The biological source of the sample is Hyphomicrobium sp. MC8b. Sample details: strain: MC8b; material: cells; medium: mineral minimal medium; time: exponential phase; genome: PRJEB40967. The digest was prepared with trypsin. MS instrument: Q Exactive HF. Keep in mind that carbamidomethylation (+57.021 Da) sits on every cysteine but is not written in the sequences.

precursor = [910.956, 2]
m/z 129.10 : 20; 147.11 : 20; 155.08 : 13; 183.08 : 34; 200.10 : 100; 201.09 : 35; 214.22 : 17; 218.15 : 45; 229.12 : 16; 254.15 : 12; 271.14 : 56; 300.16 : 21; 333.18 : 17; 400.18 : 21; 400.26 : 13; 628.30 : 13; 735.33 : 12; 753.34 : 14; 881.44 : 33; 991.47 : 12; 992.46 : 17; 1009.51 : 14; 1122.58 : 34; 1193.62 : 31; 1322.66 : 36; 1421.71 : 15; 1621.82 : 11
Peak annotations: [(147.11, "y(1)"), (218.15, "y(2)"), (333.18, "y(3)"), (753.34, "y(6)"), (881.44, "y(7)"), (1009.51, "y(8)"), (1122.58, "y(9)"), (1193.62, "y(10)"), (1322.66, "y(11)"), (1421.71, "y(12)"), (1621.82, "y(14)"), (200.10, "b(2)"), (271.14, "b(3)"), (400.18, "b(4)"), (628.30, "b(6)"), (129.10, "y(1)-H2O"), (735.33, "y(6)-H2O"), (991.47, "y(8)-H2O"), (992.46, "y(8)-NH3"), (183.08, "b(2)-NH3"), (201.09, "int AE"), (229.12, "int EV"), (300.16, "int AEV")]
Likeliest peptide: AQAEVEAIQKQYEDAK
Probability correct: 99%
Could also be: none found
Formula: C78H125N21O29
Monoisotopic mass: 1819.8952 Da
Backbone bonds with an ion: 12 of 15
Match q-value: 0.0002
Residues whose order the peaks leave open: A1-Q2, Q11-E13